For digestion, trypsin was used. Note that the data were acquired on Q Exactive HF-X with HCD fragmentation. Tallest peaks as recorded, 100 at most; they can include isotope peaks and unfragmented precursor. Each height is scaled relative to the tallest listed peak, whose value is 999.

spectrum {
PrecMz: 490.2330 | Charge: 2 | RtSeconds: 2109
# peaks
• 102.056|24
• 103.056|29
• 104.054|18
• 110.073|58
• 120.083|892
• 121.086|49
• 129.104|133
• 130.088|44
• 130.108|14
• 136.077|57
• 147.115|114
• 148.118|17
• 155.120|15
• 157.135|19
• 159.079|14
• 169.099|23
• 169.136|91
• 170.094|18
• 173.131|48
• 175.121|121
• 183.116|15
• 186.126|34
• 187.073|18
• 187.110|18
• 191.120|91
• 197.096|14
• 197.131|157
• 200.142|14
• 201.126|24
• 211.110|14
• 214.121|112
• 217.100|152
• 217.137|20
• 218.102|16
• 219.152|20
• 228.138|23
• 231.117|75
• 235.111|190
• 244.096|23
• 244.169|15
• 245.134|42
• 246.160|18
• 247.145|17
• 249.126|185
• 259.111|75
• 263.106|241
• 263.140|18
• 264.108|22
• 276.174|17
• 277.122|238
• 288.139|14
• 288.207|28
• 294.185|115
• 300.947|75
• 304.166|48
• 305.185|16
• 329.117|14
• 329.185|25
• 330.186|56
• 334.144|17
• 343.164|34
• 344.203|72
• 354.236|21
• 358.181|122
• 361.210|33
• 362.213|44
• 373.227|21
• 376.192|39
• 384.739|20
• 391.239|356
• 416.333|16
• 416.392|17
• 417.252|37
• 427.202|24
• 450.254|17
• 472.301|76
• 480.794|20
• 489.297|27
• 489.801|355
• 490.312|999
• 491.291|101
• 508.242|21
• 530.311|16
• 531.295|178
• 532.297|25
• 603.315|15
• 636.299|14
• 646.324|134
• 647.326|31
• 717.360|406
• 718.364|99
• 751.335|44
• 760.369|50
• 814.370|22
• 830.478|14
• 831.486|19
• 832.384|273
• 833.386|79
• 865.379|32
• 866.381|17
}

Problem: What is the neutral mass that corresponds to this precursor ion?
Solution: 978.451 Da, where the mass equals 2 times (m/z − 1.00728).

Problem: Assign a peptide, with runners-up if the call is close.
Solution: FDADNIER (confidence 0.99)

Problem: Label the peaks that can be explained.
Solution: 102.06 (imm(E)); 120.08 (imm(F)); 121.09 (imm(F) isotope); 159.08 (DA-28 internal); 175.12 (y1); 187.07 (DA internal); 200.14 (NI-28 internal); 228.14 (NI internal); 235.11 (a2); 263.11 (b2); 264.11 (b2 isotope); 304.17 (y2); 334.14 (b3); 343.16 (DNI internal); 417.25 (y3); 531.30 (y4); 532.30 (y4 isotope); 646.32 (y5); 647.33 (y5 isotope); 717.36 (y6); 718.36 (y6 isotope); 832.38 (y7); 833.39 (y7 isotope)

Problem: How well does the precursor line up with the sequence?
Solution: Referenced to the computed m/z of 490.2276, the error is +11.0 ppm.

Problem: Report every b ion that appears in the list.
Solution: b2 and b3.

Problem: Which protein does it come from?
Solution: Chorismate synthase (aroC, A0AB35G0Z4, Leuconostoc gelidum), residues 370 to 377; number of other genes with the same peptide: 1.